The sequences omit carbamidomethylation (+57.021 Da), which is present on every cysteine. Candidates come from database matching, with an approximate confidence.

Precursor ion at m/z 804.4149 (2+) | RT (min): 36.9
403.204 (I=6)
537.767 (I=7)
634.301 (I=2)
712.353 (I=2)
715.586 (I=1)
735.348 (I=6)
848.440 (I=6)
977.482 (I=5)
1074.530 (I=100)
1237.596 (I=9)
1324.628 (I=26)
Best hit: LGISYPELTEMQAR, probability 99%
Precursor mass error: +7.9 ppm; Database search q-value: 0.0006; Measured neutral mass: 1606.815 Da; Stretches of unproven order: L1-I3, E10-R14
Annotated peaks:
537.767 → y9 2+
634.301 → y5
735.348 → y6
848.440 → y7
977.482 → y8
1074.530 → y9
1237.596 → y10
1324.628 → y11

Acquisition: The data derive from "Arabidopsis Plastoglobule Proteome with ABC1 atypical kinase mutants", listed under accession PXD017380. The sample was taken from Arabidopsis thaliana. Proteins were cut into peptides with trypsin. What were the spectra measured on? Q Exactive.